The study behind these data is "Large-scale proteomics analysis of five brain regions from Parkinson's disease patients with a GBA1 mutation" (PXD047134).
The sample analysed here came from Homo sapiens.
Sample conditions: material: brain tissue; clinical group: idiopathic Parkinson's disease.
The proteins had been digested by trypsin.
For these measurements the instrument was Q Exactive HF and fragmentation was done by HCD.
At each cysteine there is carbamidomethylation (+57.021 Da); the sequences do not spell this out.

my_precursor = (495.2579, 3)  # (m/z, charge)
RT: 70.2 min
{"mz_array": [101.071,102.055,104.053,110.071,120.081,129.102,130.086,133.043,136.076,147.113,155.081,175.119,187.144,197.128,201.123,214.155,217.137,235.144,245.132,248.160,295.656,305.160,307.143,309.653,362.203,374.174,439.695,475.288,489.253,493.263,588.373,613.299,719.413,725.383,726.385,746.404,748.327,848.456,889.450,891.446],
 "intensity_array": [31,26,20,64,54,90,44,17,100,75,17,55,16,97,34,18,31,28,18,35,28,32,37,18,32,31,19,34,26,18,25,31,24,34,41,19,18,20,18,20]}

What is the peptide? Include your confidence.
1) QLQEHEMLLNTK 99%

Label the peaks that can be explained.
  101.07 a1
  102.06 imm(E)
  104.05 imm(M)
  110.07 imm(H)
  129.10 y1-H2O
  130.09 y1-NH3
  147.11 y1
  214.16 a2
  217.14 int. ML-CO
  245.13 int. ML
  248.16 y2
  309.65 b5-H2O²⁺
  362.20 y3
  374.17 b6-H2O²⁺
  439.70 b7-H2O²⁺
  475.29 y4
  489.25 parent-H2O³⁺
  493.26 y8²⁺
  588.37 y5
  613.30 y10-NH3²⁺
  719.41 y6
  748.33 b6-NH3
  848.46 y7

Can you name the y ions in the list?
y1, y2, y3, y4, y5, y6, y7 and y8.

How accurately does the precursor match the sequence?
The error is +1.2 ppm, given a calculated m/z of 495.2573.